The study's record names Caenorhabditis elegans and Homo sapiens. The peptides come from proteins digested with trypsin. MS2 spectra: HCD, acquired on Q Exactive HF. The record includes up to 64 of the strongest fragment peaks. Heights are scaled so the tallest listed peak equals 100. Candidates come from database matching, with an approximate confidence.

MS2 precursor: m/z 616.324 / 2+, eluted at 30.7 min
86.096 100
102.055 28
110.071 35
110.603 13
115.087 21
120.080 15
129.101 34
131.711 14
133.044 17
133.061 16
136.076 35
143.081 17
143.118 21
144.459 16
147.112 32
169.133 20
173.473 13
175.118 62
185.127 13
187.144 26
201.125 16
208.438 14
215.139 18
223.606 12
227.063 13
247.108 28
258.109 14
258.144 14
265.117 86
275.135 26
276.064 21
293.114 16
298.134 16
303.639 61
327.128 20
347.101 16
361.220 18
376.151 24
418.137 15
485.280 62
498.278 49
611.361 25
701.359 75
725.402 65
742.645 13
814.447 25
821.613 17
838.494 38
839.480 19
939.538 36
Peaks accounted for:
86.096	imm. L/I
265.117	a2
725.402	y5
175.118	y1
498.278	y3
838.494	y6
939.538	y7
136.076	imm. Y
110.071	imm. H
102.055	a1
187.144	int TI-CO
611.361	y4
376.151	b3-H2O
361.220	y2
215.139	int TI
293.114	b2
Top hit: EYTINIHK[Carboxymethyl]R, 75%
Measured neutral mass: 1230.633 Da